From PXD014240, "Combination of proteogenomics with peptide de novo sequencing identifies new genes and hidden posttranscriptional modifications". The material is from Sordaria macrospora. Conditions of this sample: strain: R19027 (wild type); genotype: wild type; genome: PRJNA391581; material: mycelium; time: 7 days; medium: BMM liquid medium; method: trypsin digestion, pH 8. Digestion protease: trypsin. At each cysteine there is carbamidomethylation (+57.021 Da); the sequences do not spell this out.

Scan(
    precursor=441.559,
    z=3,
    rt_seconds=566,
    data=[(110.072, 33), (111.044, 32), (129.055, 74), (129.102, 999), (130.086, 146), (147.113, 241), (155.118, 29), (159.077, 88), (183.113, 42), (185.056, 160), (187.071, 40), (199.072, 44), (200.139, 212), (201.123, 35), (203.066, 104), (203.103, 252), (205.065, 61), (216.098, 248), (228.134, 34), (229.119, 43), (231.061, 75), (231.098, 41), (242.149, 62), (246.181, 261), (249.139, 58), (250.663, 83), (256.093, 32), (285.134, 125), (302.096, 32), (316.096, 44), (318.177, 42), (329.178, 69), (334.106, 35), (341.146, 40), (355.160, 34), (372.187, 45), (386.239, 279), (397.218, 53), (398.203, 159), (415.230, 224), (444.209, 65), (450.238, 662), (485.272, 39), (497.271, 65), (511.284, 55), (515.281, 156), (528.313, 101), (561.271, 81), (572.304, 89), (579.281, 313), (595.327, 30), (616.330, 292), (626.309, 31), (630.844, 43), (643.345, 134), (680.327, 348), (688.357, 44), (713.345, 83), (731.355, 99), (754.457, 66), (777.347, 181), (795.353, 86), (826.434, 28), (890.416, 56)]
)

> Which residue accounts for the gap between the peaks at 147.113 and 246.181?
Difference 99.068, in line with valine (V) (residue mass 99.068).

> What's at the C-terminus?
Residue: lysine (K).

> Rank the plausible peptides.
AKTNLDTEGM[+15.9949]VK
Posterior probability: 0.99

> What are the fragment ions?
y1-18 (129.102); y1-17 (130.086); y1 (147.113); internal EG-28 (159.077); b2-17 (183.113); internal EG (187.071); b2 (200.139); internal LD-28 (201.123); internal TE-28 (203.103); internal GM[+15.9949] (205.065); internal TN (216.098); internal NL (228.134); internal LD (229.119); internal TE (231.098); y2 (246.181); internal EGM[+15.9949]-18 (316.096); internal EGM[+15.9949] (334.106); y4-64 (386.239); b4-18 (397.218); b4-17 (398.203); b4 (415.230); internal TNLD (444.209); y4 (450.238); b5-17 (511.284); y5-64 (515.281); b5 (528.313); y5-18 (561.271); y5 (579.281); y6-64 (616.330); b6 (643.345); y6 (680.327); y7-64 (731.355); y7-18 (777.347); y7 (795.353)

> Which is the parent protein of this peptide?
Dihydrolipoyl dehydrogenase (SMACR_08297, A0A8S8ZJB7), residues 425 to 436.